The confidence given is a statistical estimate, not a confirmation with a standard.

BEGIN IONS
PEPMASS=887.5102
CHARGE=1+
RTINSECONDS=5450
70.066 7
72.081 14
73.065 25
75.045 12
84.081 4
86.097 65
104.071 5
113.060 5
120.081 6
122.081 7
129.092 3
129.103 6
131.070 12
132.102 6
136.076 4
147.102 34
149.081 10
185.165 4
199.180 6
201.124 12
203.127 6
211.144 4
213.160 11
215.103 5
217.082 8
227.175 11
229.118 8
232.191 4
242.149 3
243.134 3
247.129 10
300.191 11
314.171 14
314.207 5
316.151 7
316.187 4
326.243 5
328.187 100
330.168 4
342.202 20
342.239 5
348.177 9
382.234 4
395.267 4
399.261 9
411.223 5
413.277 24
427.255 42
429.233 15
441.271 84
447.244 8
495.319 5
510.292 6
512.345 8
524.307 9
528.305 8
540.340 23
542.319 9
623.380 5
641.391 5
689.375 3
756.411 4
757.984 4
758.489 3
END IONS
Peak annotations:
* 132.102 = y1 +L
* 247.129 = y2 +D
* 348.177 = y3 +T
* 447.244 = y4 +V
* 215.103 = b2 +VD
* 328.187 = b3 +I
* 441.271 = b4 +I
* 540.340 = b5 +V
* 641.391 = b6 +T
* 756.411 = b7 +D
* 229.118 = y2-H2O
* 330.168 = y3-H2O
* 429.233 = y4-H2O
* 542.319 = y5-H2O
* 623.380 = b6-H2O
* 300.191 = a3
* 413.277 = a4
* 512.345 = a5
* 185.165 = int IV-CO
* 199.180 = int II-CO
* 201.124 = int VT
* 213.160 = int IV
* 217.082 = int TD
* 227.175 = int II
* 314.207 = int IVT
* 316.151 = int VTD
* 326.243 = int IIV
* 342.202 = int DII
* 72.081 = V immonium
* 86.097 = L/I immonium
ID: VDIIVTDL
Certainty: confident, 99%
Elemental formula: C40H70N8O14; Bonds covered: 6 of 7; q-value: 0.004; From protein: tRNA (guanine(6)-N(2))-methyltransferase THUMP3 (THUMPD3, Q9BV44); Position in protein: 400-407; Protein's organism: Homo sapiens; Precursor neutral mass: 886.503 Da; Stretches of unproven order: V1-D2

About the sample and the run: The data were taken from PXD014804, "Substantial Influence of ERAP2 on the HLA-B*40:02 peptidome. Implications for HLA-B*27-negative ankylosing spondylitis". The sample under study is from Homo sapiens. HLA class I peptides immunopurified from 1x10^9 cells with W6/32 antibody, eluted with 1% TFA, 5 kDa filtered; Reprosil C18-Aqua capillary column, 180 min 7-40% acetonitrile gradient, Q Exactive Plus data-dependent MS/MS. Sample conditions: strain: HMy2.C1R transfected with HLA-B*40:02; material: B lymphoblastoid cells; extract: HLA class I-bound peptides (W6/32 immunoaffinity, acid elution). Sample preparation did not include digestion with a protease. Fragmentation used: HCD.